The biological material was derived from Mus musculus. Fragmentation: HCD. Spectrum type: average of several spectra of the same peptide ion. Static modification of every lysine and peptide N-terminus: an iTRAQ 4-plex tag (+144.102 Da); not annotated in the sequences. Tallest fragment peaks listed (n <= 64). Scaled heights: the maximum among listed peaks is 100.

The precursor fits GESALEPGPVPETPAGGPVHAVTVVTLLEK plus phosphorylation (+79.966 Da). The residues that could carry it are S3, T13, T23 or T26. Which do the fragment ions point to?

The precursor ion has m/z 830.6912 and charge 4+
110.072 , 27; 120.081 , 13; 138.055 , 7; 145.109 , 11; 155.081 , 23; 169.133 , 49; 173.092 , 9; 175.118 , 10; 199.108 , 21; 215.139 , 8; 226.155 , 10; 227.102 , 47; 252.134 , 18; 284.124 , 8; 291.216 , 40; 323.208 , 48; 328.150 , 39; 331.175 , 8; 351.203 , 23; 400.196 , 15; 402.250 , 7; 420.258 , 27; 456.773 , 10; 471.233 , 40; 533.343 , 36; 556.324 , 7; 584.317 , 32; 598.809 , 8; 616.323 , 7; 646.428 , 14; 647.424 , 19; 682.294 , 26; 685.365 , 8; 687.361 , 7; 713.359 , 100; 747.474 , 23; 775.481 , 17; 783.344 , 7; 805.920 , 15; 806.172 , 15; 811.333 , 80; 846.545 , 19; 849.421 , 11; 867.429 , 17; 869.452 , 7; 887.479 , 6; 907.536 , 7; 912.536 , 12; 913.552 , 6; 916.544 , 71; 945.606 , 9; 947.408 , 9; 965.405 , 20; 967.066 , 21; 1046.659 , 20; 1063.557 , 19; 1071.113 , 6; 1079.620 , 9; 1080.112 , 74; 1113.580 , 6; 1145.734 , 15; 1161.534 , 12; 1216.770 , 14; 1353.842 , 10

Modification site S3, peptide GES(ph)ALEPGPVPETPAGGPVHAVTVVTLLEK. It is S3, and not T13, that fits b5 at 682.294, b6 at 811.333 and y20^2+ at 1080.112. S3 fits b6 at 811.333, y17^2+ at 916.544 and y20^2+ at 1080.112; the alternative, T23, fails to. Modification at S3 explains b6 at 811.333, y17^2+ at 916.544 and y20^2+ at 1080.112; modification at T26 does not.

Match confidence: secure
Annotated peaks: imm H 110.072 | tag ion 145.109 | internal-PG 155.081 | internal-TP 199.108 | internal-TL 215.139 | internal-EP 227.102 | internal-PGP 252.134 | internal-EPG 284.124 | y1 291.216 | internal-PET 328.150 | b2 331.175 | internal-PGPV 351.203 | b3-H3PO4 400.196 | y2-H2O 402.250 | y2 420.258 | b4-H3PO4 471.233 | y3 533.343 | b5-H3PO4 584.317 | y4 646.428 | b5 682.294 | b6-H3PO4 713.359 | y5 747.474 | y13^2+ 775.481 | a6 783.344 | b6 811.333 | y6 846.545 | b8-H3PO4 867.429 | y17-H2O^2+ 907.536 | y17^2+ 916.544 | y7 945.606 | b8-H2O 947.408 | b8 965.405 | y18^2+ 967.066 | y8 1046.659 | b10-H3PO4 1063.557 | y20-H2O^2+ 1071.113 | y20^2+ 1080.112 | y9 1145.734 | b10 1161.534 | y10 1216.770